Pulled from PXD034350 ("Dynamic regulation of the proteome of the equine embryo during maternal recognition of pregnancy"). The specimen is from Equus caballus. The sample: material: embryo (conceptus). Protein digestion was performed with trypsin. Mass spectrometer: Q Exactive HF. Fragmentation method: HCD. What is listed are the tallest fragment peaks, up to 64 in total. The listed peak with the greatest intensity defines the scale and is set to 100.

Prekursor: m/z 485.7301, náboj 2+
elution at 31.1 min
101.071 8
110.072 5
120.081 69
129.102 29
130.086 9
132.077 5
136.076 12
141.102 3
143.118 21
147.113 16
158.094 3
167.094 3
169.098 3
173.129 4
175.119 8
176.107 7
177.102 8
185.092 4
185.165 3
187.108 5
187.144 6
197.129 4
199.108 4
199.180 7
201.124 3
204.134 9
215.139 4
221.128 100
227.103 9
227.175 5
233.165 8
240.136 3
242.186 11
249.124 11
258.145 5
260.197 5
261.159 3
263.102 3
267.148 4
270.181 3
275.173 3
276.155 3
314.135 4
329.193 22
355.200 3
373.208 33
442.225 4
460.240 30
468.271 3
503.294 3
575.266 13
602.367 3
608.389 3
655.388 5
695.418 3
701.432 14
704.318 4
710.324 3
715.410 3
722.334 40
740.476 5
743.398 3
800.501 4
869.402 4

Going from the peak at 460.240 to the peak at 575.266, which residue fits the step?
A gap of 115.026 fits aspartate (D), residue mass 115.027.

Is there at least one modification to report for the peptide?
None to report.

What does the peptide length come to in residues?
Residues: 8.

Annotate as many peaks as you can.
| m/z | ion |
|---|---|
| 147.113 | y1+ +K |
| 276.155 | y2+ +E |
| 373.208 | y3+ +P |
| 460.240 | y4+ +S |
| 575.266 | y5+ +D |
| 722.334 | y6+ +F |
| 869.402 | y7+ +F |
| 249.124 | b2+ +TF |
| 129.102 | y1-H2O+ |
| 130.086 | y1-NH3+ |
| 258.145 | y2-H2O+ |
| 355.200 | y3-H2O+ |
| 442.225 | y4-H2O+ |
| 704.318 | y6-H2O+ |
| 221.128 | a2+ |
| 185.092 | internal-SP |
| 199.108 | internal-PE-CO |
| 227.103 | internal-PE |
| 263.102 | internal-FD |
| 314.135 | internal-SPE |
| 120.081 | imm F |

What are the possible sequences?
TFFDSPEK
Match confidence: near certain

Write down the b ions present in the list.
b2.